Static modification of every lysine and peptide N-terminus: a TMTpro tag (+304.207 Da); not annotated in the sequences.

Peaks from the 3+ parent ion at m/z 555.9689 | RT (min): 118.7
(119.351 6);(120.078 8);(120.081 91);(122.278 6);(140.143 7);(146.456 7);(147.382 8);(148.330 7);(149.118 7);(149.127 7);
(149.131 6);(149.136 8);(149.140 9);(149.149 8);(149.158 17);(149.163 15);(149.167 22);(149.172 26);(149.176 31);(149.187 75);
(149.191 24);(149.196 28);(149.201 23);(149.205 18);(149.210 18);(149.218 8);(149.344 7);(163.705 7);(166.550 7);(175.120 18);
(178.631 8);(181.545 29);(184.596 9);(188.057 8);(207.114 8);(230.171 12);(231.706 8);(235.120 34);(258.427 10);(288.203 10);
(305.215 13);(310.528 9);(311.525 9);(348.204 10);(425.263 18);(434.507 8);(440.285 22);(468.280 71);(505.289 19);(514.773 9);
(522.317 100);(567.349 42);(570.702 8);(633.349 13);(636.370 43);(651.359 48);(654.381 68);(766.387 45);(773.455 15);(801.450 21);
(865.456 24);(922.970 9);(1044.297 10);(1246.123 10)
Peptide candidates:
1) YVSFVDEPHIR (prob. 99%)
Theoretical neutral mass: 1664.8847 Da
Precursor mass error: +0.1 ppm
Matched intensity: 55%
Backbone bonds with an ion: 10 of 10
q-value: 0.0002
Protein: P2X purinoceptor 7 (P2rx7, Q9Z1M0)
Location: 400-410
Precursor neutral mass: 1664.885 Da
Identified fragments: y1+ (175.120), y2+ (288.203), y3+ (425.263), y4+ (522.317), y5+ (651.359), y6+ (766.387), y7+ (865.456), b1+ (468.280), b2+ (567.349), b3+ (654.381), b4+ (801.450), y4-NH3+ (505.289), y5-H2O+ (633.349), b3-H2O+ (636.370), a1+ (440.285), a4+ (773.455), int PH (235.120), int PHI (348.204), F immonium (120.081), intact tag (305.215)

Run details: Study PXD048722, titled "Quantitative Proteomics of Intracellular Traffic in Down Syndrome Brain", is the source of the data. The sample was taken from Mus musculus. Sample conditions: strain: Ts65Dn x B6C3F1 offspring; material: cerebral cortex synaptic fraction; extract: Triton-insoluble synaptic fraction. Proteins were cut into peptides with trypsin. Mass spectrometer used: Orbitrap Fusion.